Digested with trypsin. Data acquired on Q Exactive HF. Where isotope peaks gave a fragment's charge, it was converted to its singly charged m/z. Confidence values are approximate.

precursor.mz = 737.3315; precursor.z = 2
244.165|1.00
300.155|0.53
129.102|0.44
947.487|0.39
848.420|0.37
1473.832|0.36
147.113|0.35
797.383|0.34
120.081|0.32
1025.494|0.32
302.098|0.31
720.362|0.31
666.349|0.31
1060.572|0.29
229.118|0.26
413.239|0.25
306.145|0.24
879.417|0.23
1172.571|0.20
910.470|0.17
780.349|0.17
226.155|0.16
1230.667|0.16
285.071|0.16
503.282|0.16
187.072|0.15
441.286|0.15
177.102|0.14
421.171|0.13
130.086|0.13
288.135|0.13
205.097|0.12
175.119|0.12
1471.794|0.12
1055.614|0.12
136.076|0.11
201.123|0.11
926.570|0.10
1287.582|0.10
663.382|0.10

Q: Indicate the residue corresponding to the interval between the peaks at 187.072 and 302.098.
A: A residue mass of 115.027, that of aspartate (D), matches the observed gap of 115.026.

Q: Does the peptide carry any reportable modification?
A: Yes, the peptide carries deamidation on N2.

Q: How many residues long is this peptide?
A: The peptide has 12 residues.

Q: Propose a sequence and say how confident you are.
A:
1. AN[+0.9840]DFDLMYEQVK (good, 95%)

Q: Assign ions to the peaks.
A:
129.102,y1-H2O
147.113,y1
797.383,y6
120.081,imm. F
1025.494,y8
302.098,b3
666.349,y5
1172.571,y9
910.470,y7
780.349,y6-NH3
285.071,b3-NH3
503.282,y4
187.072,b2
421.171,internal-YEQ
130.086,y1-NH3
136.076,imm. Y
1287.582,y10

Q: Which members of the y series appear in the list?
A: y1, y4, y5, y6, y7, y8, y9 and y10.